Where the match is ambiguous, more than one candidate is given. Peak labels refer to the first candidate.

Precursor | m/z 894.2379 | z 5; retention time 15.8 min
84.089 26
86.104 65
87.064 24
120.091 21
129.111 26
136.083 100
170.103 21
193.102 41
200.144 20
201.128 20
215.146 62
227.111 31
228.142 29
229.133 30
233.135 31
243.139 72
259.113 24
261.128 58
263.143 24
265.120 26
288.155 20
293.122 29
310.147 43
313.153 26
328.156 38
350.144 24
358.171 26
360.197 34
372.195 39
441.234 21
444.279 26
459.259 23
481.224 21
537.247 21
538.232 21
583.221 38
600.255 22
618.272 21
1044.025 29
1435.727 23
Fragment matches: [(1435.727, "y13"), (1044.025, "y18^2"), (229.133, "y2-NH3"), (600.255, "b6-NH3")]
ID: NMSGNLPETINIYGYEVSGNVQYKNFVGTFSVARSWPTAR
Match probability: 0.60
Measured neutral mass: 4466.153 Da

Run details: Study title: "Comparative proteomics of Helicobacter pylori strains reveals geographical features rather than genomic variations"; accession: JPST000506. Recorded for this sample: organism: Helicobacter pylori. The digesting enzyme was trypsin.